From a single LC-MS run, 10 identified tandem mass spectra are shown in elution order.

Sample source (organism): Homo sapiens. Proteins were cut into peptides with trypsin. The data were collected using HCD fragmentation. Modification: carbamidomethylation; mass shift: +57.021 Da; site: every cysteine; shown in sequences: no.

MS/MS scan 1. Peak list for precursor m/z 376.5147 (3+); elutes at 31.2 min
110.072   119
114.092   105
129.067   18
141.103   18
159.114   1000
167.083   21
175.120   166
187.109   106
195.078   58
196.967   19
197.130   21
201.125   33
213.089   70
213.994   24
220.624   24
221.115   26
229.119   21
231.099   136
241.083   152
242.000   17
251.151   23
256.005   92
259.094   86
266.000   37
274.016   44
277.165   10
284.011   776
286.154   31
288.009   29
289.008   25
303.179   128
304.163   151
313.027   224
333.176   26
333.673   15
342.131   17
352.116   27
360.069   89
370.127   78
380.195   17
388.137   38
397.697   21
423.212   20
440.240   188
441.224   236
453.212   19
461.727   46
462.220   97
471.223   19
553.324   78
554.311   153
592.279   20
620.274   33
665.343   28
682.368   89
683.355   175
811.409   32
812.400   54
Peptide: SVEEELHQ(deam)R, probability 98%
Peak labels: {"159.114": "a2", "441.224": "y3", "683.355": "y5", "175.120": "y1", "554.311": "y4", "241.083": "internal-EE-H2O", "304.163": "y2", "231.099": "internal-EE-CO", "110.072": "imm. H", "187.109": "b2", "462.220": "y7-H2O 2+", "259.094": "internal-EE", "370.127": "internal-EEE-H2O", "812.400": "y6", "388.137": "internal-EEE", "201.125": "internal-VE-CO", "286.154": "y2-H2O", "665.343": "y5-H2O", "221.115": "y3 2+", "333.176": "y5-H2O 2+", "251.151": "internal-LH", "229.119": "internal-VE", "397.697": "y6-H2O 2+", "423.212": "y3-H2O", "471.223": "y7 2+", "380.195": "internal-ELH"}

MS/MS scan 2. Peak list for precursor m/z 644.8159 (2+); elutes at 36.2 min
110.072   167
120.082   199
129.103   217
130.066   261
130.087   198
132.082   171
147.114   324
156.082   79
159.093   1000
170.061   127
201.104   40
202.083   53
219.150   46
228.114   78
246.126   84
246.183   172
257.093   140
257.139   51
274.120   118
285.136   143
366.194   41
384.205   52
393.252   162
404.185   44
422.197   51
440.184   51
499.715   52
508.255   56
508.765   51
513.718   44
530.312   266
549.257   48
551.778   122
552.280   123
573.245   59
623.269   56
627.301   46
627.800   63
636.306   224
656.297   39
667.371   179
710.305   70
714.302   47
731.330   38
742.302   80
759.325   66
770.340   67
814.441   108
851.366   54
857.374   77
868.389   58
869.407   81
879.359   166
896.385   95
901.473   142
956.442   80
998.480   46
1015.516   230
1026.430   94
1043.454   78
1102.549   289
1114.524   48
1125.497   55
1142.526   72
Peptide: WSNSFHHFVK, probability 99%
Peak labels: {"159.093": "imm. W", "147.114": "y1", "1102.549": "y9", "530.312": "y4", "1015.516": "y8", "636.306": "precursor-NH3 2+", "129.103": "y1-H2O", "120.082": "imm. F", "130.087": "y1-NH3", "667.371": "y5", "246.183": "y2", "110.072": "imm. H", "879.359": "b7-NH3", "393.252": "y3", "285.136": "internal-FH", "901.473": "y7", "552.280": "y9 2+ 13C", "551.778": "y9 2+", "274.120": "b2", "814.441": "y6", "896.385": "b7", "1026.430": "b8-NH3", "246.126": "a2", "742.302": "b6-NH3", "1043.454": "b8", "1142.526": "b9", "759.325": "b6", "868.389": "a7", "1125.497": "b9-NH3", "202.083": "internal-SN", "384.205": "internal-HFV", "422.197": "internal-FHH", "257.139": "internal-FH-CO", "440.184": "b7-NH3 2+", "1114.524": "a9", "513.718": "b8-NH3 2+", "731.330": "a6"}

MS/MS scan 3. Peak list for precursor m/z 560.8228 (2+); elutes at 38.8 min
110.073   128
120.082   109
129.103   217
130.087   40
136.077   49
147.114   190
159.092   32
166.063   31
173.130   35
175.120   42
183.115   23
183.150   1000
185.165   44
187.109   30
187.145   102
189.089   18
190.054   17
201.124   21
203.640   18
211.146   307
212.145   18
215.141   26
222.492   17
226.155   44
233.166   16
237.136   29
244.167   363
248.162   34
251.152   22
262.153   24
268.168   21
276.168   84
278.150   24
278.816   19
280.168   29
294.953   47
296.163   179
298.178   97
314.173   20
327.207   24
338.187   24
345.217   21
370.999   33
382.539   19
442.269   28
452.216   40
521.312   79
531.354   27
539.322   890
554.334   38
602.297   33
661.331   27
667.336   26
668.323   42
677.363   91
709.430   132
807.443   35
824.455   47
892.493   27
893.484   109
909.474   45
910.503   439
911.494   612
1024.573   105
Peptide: PISNGLPPTPK, probability 99%
Peak labels: {"183.150": "a2", "539.322": "y5", "910.503": "y9", "244.167": "y2", "211.146": "b2", "129.103": "y1-H2O", "147.114": "y1", "296.163": "internal-PPT", "709.430": "y7", "893.484": "y9-NH3", "298.178": "b3", "521.312": "y5-H2O", "226.155": "y2-H2O", "452.216": "b5-NH3", "130.087": "y1-NH3", "173.130": "internal-IS-CO", "280.168": "b3-H2O", "442.269": "y4", "892.493": "y9-H2O", "327.207": "y3-H2O", "278.150": "internal-PPT-H2O", "183.115": "internal-IS-H2O", "268.168": "internal-GLP", "201.124": "internal-IS", "345.217": "y3"}

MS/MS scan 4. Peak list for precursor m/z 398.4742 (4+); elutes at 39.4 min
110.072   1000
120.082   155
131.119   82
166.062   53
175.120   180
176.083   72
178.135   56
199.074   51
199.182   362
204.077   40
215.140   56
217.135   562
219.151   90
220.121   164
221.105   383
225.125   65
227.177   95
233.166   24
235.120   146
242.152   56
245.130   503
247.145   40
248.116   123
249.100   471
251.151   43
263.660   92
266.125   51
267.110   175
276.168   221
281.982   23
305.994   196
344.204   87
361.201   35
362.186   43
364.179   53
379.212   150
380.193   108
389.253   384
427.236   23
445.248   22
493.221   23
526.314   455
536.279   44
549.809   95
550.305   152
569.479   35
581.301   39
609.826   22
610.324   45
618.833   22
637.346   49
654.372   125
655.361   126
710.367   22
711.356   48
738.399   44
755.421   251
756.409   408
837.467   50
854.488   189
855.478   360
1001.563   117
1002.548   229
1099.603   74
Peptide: LLQHPFVTQ(deam)HLTR, probability 98%
Peak labels: {"110.072": "imm. H", "217.135": "internal-PF-CO", "245.130": "internal-PF", "526.314": "y4", "756.409": "y6", "389.253": "y3", "199.182": "a2", "855.478": "y7", "1002.548": "y8", "276.168": "y2", "175.120": "y1", "267.110": "internal-Q(deam)H", "120.082": "imm. F", "550.305": "y9 2+", "379.212": "internal-LQH", "235.120": "internal-HP", "655.361": "y5", "380.193": "internal-Q(deam)HL", "227.177": "b2", "263.660": "y4 2+", "219.151": "internal-FV-CO", "1099.603": "y9", "215.140": "internal-LT", "242.152": "internal-LQ", "266.125": "internal-QH", "837.467": "y7-H2O", "637.346": "y5-H2O", "711.356": "internal-PFVTQ(deam)H", "610.324": "y10-NH3 2+", "738.399": "y6-H2O", "251.151": "internal-HL", "247.145": "internal-FV", "609.826": "y10-H2O 2+", "618.833": "y10 2+", "445.248": "internal-PFVT"}

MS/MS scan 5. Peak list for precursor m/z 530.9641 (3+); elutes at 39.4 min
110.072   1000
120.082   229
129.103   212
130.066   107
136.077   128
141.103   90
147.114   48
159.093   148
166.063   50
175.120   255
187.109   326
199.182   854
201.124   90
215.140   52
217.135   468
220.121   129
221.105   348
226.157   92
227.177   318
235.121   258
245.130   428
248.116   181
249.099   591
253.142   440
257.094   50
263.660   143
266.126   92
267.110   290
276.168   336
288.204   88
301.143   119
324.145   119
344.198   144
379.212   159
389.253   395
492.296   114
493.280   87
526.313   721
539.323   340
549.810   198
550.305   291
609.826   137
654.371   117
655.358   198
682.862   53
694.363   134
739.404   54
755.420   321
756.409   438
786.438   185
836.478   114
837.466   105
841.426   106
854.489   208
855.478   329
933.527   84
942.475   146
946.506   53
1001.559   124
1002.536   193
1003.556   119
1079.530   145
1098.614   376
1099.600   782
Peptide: LLQ(deam)HPFVTQHLTR, probability 85%; LLQHPFVTQ(deam)HLTR, probability 15%
Peak labels for the first candidate: {"110.072": "imm. H", "199.182": "a2", "526.313": "y4", "217.135": "internal-PF-CO", "245.130": "internal-PF", "389.253": "y3", "1098.614": "y9", "276.168": "y2", "755.420": "y6", "227.177": "b2", "267.110": "internal-Q(deam)H", "235.121": "internal-HP", "175.120": "y1", "120.082": "imm. F", "854.489": "y7", "549.810": "y9 2+", "379.212": "internal-QHL", "344.198": "internal-PFV", "263.660": "y4 2+", "609.826": "y10-NH3 2+", "1001.559": "y8", "654.371": "y5", "836.478": "b7", "837.466": "y7-NH3", "266.126": "internal-QH", "201.124": "internal-VT", "493.280": "b4", "739.404": "y12 2+", "682.862": "y11 2+", "215.140": "internal-LT"}

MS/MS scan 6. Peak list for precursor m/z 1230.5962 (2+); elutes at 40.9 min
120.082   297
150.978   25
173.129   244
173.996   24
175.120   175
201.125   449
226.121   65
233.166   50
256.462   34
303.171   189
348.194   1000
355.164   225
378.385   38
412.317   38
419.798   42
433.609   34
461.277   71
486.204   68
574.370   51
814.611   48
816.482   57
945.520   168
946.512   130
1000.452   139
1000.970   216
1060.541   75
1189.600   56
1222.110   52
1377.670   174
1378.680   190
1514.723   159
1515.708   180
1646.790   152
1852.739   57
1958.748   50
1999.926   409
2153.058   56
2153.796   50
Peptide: SIFIPQEMHSTEDENQGTIKR, probability 99%
Peak labels: {"348.194": "b3", "201.125": "b2", "1999.926": "y17", "120.082": "imm. F", "173.129": "a2", "355.164": "internal-PQE", "1378.680": "y12 13C", "1515.708": "b13", "175.120": "y1", "1377.670": "y12", "945.520": "y8", "1514.723": "y13", "1000.452": "y17 2+", "1060.541": "y9", "461.277": "b4", "486.204": "internal-PQEM", "226.121": "internal-PQ", "816.482": "y7", "1189.600": "y10", "1222.110": "precursor-NH3 2+", "574.370": "y5"}

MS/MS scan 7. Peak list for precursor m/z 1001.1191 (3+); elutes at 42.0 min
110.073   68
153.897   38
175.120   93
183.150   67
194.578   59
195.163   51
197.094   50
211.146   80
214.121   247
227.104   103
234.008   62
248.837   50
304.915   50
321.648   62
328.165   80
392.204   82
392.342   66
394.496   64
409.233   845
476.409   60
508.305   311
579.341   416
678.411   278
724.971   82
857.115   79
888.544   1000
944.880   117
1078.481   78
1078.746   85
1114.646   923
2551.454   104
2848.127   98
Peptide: VNNPDHSTYHDFDDDDPEPLVAVPHR, probability 90%
Peak labels: {"888.544": "y8", "1114.646": "y10", "409.233": "y3", "579.341": "y5", "508.305": "y4", "678.411": "y6", "214.121": "b2", "227.104": "internal-PE", "175.120": "y1", "392.204": "y3-NH3", "328.165": "b3", "211.146": "internal-PL", "110.073": "imm. H", "183.150": "internal-PL-CO", "197.094": "b2-NH3"}

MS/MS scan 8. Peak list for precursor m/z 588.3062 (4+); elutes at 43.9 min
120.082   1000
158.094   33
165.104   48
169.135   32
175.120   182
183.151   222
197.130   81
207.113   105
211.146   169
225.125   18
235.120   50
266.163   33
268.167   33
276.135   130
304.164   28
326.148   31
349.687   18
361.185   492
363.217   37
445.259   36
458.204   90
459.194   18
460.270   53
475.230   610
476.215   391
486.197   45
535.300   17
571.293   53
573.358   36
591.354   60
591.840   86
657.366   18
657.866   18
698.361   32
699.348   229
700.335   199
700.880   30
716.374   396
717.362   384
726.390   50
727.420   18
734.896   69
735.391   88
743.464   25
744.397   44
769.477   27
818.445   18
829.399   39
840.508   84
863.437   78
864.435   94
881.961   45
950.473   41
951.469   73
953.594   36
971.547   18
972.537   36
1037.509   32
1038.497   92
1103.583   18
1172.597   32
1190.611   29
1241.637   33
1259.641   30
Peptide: LPPHKPVALGN(deam)GMSSFQLNGER, probability 99%
Peak labels: {"120.082": "imm. F", "475.230": "y4", "361.185": "y3", "716.374": "y6", "699.348": "y6-NH3", "183.151": "a2", "175.120": "y1", "211.146": "b2", "276.135": "internal-FQ", "458.204": "y4-NH3", "735.391": "b15-H2O 2+", "591.840": "b12 2+", "840.508": "b8", "197.130": "internal-PV", "863.437": "y7", "571.293": "y5-NH3", "460.270": "internal-PPHK", "235.120": "internal-PH", "881.961": "b17 2+", "744.397": "b15 2+", "950.473": "y8", "363.217": "internal-PHK", "573.358": "b5", "953.594": "b9", "445.259": "b4", "268.167": "internal-PVA", "158.094": "y1-NH3", "266.163": "internal-HK", "698.361": "y6-H2O", "1037.509": "y9", "169.135": "internal-PV-CO", "700.880": "b14 2+", "304.164": "y2", "769.477": "b7", "657.866": "b13 2+ 13C", "657.366": "b13 2+", "349.687": "y6-H2O 2+"}

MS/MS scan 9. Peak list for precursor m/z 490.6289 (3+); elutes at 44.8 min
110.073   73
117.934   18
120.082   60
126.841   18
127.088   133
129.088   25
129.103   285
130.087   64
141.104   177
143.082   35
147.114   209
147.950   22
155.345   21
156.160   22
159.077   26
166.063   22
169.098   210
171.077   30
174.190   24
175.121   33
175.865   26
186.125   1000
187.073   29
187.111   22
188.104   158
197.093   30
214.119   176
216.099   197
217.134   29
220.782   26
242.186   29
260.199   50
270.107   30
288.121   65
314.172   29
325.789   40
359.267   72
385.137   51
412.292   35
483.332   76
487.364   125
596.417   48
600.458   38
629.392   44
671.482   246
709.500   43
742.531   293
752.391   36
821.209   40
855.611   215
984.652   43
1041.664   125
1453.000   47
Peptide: NVNTGELAAIKVIK, probability 99%
Peak labels: {"186.125": "a2", "742.531": "y7", "129.103": "y1-H2O", "671.482": "y6", "855.611": "y8", "147.114": "y1", "216.099": "internal-NT", "214.119": "b2", "188.104": "internal-NT-CO", "1041.664": "y10", "487.364": "y4", "359.267": "y3", "288.121": "internal-TGE", "130.087": "y1-NH3", "260.199": "y2", "984.652": "y9", "143.082": "internal-AA", "412.292": "internal-AIKV", "197.093": "b2-NH3", "314.172": "internal-ELA", "242.186": "y2-H2O", "187.073": "internal-GE", "159.077": "internal-TG"}

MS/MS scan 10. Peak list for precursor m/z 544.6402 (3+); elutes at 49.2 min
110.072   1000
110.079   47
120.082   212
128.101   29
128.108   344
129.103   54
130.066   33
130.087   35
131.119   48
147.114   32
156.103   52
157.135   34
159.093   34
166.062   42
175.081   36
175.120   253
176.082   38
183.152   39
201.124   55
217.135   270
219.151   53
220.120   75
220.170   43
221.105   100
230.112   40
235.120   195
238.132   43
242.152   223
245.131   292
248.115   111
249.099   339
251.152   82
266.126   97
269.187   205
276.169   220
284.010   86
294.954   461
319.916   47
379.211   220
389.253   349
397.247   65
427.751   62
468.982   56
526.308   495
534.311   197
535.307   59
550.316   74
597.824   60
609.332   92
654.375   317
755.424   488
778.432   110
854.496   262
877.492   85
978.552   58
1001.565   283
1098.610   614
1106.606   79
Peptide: (ac)-LLQHPFVTQHLTR, probability 99%
Peak labels: {"110.072": "imm. H", "1098.610": "y9", "526.308": "y4", "755.424": "y6", "389.253": "y3", "128.108": "a1", "654.375": "y5", "245.131": "internal-PF", "1001.565": "y8", "217.135": "internal-PF-CO", "854.496": "y7", "175.120": "y1", "242.152": "internal-LQ", "379.211": "internal-LQH", "276.169": "y2", "120.082": "imm. F", "269.187": "b2", "534.311": "b4", "235.120": "internal-HP", "778.432": "b6", "266.126": "internal-QH", "609.332": "y10-H2O 2+", "877.492": "b7", "251.152": "internal-HL", "1106.606": "b9", "397.247": "b3", "427.751": "y7 2+", "978.552": "b8", "201.124": "internal-VT", "156.103": "b1", "238.132": "internal-QH-CO"}